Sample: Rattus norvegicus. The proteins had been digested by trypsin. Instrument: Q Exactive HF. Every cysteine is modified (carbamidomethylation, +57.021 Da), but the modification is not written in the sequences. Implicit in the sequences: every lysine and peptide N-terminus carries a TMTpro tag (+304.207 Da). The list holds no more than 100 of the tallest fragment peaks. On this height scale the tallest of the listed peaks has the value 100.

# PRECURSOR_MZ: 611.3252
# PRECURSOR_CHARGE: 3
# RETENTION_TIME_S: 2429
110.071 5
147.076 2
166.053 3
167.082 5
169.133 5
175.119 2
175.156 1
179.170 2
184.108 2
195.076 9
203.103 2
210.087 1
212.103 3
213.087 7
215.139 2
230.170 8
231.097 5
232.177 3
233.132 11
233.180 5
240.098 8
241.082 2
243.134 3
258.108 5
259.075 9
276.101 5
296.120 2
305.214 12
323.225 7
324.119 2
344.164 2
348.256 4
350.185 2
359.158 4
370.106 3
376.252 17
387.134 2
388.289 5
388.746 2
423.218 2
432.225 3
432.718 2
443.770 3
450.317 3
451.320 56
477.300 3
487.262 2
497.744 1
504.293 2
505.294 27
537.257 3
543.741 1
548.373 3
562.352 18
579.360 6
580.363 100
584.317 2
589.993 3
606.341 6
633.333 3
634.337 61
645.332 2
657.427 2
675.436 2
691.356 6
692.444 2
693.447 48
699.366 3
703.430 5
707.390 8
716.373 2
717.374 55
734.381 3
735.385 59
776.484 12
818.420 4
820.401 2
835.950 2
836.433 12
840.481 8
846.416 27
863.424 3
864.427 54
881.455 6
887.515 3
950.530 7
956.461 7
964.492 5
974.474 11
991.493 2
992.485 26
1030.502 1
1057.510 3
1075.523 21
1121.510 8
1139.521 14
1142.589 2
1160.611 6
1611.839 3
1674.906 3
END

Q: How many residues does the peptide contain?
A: The peptide has 10 residues.

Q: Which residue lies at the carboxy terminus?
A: K, that is, lysine.

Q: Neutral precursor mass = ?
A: The m/z less the proton mass (1.00728), all multiplied by 3, is 1830.954 Da.

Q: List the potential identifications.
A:
- AEETEQM[+15.9949]IEK (confidence 99%)

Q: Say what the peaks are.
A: int. ET-CO = 203.103, int. ET-H2O = 213.087, int. IE-CO = 215.139, int. ET = 231.097, int. EQ-H2O = 240.098, int. IE = 243.134, int. EQ = 258.108, int. QM[+15.9949] = 276.101, tag ion = 305.214, a1 = 348.256, int. TEQ = 359.158, b1 = 376.252, y1 = 451.320, a2 = 477.300, b2 = 505.294, y2-H2O = 562.352, y2 = 580.363, precursor-CH4SO+++ = 589.993, a3 = 606.341, b3 = 634.337, y3-H2O = 675.436, y3 = 693.447, a4 = 707.390, b4-H2O = 717.374, b4 = 735.385, y4-CH4SO = 776.484, a5 = 836.433, y4 = 840.481, b5-H2O = 846.416, b5 = 864.427, y5-H2O = 950.530, a6 = 964.492, b6-H2O = 974.474, b6 = 992.485, b7-CH4SO = 1075.523, b7-H2O = 1121.510, b7 = 1139.521